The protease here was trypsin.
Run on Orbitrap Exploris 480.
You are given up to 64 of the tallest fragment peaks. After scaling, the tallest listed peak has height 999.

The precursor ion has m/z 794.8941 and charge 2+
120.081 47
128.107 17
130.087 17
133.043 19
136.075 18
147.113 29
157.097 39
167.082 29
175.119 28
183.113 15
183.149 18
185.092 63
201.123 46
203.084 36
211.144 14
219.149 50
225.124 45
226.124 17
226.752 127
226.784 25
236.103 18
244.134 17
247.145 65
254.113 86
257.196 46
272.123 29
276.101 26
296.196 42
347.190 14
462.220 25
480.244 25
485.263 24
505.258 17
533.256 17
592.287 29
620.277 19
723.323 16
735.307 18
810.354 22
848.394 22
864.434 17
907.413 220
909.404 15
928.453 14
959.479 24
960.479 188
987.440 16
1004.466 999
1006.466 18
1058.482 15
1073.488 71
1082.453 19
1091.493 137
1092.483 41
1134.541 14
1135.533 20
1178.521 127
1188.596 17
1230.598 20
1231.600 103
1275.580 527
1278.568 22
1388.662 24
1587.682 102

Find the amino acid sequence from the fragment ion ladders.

Given a precursor m/z of 794.8941 and a charge of 2+, the neutral mass equals 1587.774 Da.

The y series goes from the C-terminus, and its starting value is water plus a proton (19.018):
y1 175.119: +156.101 = R
y? 592.287: +417.168 = a stretch that the mass alone does not identify
y? 723.323: +131.036 = M
y? 810.354: +87.031 = S
y? 907.413: +97.059 = P
y? 1004.466: +97.053 = P
y? 1091.493: +87.027 = S
y? 1178.521: +87.028 = S
y? 1275.580: +97.059 = P
y? 1388.662: +113.082 = L/I
Taking the last y ion from MH+ leaves 200.12 = a gap that may be L/I + S, or T + V (this step gives no order)

What the steps support is {200.12}LPSSPPSM{417.168}R; they leave the rest open. I and L are not distinguished.

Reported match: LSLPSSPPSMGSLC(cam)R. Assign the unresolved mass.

- LS: calculated 200.116, observed 200.12
- GSLC(cam): calculated 417.168, observed 417.168
Calculated mass 1587.775 Da; observed 1587.774 Da.

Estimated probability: 99%
Ion assignments: imm C(cam) 133.043; internal-PS-CO 157.097; internal-PS-H2O 167.082; y1 175.119; b2-H2O 183.113; internal-LP-CO 183.149; internal-PS 185.092; b2 201.123; internal-LP 211.144; internal-PSS-H2O 254.113; internal-PSS 272.123; internal-SMG 276.101; b3-H2O 296.196; y5 592.287; y6 723.323; y7 810.354; y8 907.413; y9-NH3 987.440; y9 1004.466; y10-H2O 1073.488; y10 1091.493; y11 1178.521; y12 1275.580; y13 1388.662